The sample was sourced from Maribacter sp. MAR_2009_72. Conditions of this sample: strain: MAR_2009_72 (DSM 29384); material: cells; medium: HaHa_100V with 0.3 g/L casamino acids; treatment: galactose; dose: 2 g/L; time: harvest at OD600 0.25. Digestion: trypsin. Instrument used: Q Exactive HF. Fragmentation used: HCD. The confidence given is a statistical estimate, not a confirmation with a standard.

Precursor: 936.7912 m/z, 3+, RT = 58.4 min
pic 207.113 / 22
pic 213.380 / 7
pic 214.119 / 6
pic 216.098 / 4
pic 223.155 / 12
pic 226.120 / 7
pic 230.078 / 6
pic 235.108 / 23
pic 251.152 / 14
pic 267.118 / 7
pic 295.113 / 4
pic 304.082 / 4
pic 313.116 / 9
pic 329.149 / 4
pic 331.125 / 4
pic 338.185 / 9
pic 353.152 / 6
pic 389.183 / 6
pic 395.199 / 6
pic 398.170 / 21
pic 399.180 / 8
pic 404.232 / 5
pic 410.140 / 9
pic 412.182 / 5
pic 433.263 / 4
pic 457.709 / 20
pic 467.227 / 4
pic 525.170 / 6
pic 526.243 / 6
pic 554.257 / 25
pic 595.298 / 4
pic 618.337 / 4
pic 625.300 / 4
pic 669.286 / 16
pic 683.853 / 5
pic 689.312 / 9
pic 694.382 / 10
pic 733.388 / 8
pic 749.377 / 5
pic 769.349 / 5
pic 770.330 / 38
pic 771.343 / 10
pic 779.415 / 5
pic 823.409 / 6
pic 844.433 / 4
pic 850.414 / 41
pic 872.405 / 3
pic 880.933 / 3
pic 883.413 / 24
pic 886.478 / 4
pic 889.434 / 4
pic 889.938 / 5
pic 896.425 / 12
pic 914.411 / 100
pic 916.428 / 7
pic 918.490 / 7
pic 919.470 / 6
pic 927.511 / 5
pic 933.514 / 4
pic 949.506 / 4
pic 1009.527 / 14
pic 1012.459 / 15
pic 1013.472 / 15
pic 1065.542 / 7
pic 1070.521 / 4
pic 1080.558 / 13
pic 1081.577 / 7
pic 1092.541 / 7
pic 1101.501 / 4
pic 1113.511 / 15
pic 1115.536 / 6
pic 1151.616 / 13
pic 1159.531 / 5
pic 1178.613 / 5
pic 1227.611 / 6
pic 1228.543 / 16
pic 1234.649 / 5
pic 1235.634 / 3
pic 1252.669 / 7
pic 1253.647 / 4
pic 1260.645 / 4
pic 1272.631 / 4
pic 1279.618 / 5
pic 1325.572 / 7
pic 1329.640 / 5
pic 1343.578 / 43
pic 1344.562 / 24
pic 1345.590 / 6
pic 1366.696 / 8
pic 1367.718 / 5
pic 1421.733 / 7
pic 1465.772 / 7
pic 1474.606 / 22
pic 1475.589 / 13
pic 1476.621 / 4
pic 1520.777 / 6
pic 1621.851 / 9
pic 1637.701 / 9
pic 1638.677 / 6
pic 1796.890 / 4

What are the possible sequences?
LGMPVNHFIAATNVNDTVPQYMM(+15.99)TK (highly likely, 95%); or LGMPVNHFIAATNVNDTVPQYM(+15.99)MTK (less likely, 5%)
Positional isomers that this scan does not fully resolve.

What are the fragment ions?
- y3, 395.199
- y4, 526.243
- y5, 689.312
- y7, 914.411
- y7^2+, 457.709
- y8, 1013.472
- y11, 1343.578
- b7, 749.377
- b9, 1009.527
- b10, 1080.558
- b11, 1151.616
- b12, 1252.669
- b13, 1366.696
- b13^2+, 683.853
- b14, 1465.772
- b14^2+, 733.388
- y5-CH4SO, 625.300
- y7-CH4SO, 850.414
- y11-H2O, 1325.572
- y13-NH3^2+, 770.330
- b6-NH3, 595.298
- b12-H2O, 1234.649
- b12-NH3, 1235.634
- b17-H2O^2+, 889.434
- b17-NH3^2+, 889.938
- int. NDT-H2O, 313.116
- int. VND, 329.149
- int. NDT, 331.125
- int. PQY, 389.183
- int. NHF, 399.180

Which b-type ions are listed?
b7, b9, b10, b11, b12, b13 and b14.

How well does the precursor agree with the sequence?
The mass error is +2.6 ppm, as the calculated m/z is 936.7888.

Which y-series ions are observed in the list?
y3, y4, y5, y7, y8 and y11.